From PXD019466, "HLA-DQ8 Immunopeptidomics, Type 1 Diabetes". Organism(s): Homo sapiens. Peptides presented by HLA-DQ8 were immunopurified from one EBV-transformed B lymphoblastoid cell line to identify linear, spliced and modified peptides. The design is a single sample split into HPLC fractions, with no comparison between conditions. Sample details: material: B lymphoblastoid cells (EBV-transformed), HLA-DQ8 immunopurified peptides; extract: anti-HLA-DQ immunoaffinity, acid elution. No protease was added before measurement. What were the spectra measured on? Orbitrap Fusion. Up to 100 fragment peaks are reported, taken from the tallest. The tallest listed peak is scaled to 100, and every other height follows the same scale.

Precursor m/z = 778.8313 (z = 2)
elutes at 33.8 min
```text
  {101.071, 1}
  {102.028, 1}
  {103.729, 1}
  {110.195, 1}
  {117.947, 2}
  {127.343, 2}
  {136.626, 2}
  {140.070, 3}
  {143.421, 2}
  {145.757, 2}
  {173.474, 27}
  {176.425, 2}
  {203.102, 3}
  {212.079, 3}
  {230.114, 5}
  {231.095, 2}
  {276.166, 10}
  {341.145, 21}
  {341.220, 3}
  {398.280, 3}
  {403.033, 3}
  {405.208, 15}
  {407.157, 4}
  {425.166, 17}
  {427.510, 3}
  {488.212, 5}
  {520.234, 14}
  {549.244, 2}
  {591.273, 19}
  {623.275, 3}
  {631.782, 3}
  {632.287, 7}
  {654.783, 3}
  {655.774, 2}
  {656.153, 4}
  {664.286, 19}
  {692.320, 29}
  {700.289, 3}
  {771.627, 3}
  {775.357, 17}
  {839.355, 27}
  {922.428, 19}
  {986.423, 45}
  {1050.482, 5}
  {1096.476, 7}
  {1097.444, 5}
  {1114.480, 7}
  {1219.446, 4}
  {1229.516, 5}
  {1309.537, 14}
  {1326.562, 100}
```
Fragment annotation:
| m/z | ion |
|---|---|
| 101.071 | imm Q |
| 203.102 | a2 |
| 231.095 | b2 |
| 276.166 | y2 |
| 341.145 | int. PDQ |
| 405.208 | y3 |
| 425.166 | b4-H2O |
| 488.212 | int. PDQF |
| 520.234 | y4 |
| 591.273 | y5 |
| 654.783 | y11-H2O^2+ |
| 692.320 | y6 |
| 700.289 | b6-H2O |
| 775.357 | y7-CH4SO |
| 839.355 | y7 |
| 922.428 | y8-CH4SO |
| 986.423 | y8 |
| 1050.482 | y9-CH4SO |
| 1096.476 | y9-H2O |
| 1114.480 | y9 |
| 1229.516 | y10 |
| 1309.537 | y11-NH3 |
| 1326.562 | y11 |
Top hit: ETPDQFM(+15.99)TADETR (confident, 99%)
Molecular formula: C63H97N17O27S; Calculated mass: 1555.6461 Da; Matched intensity: 76%; Backbone bonds with an ion: 10 of 12; From protein: CD44 antigen (CD44, P16070); Protein positions: 719-731; Species: Homo sapiens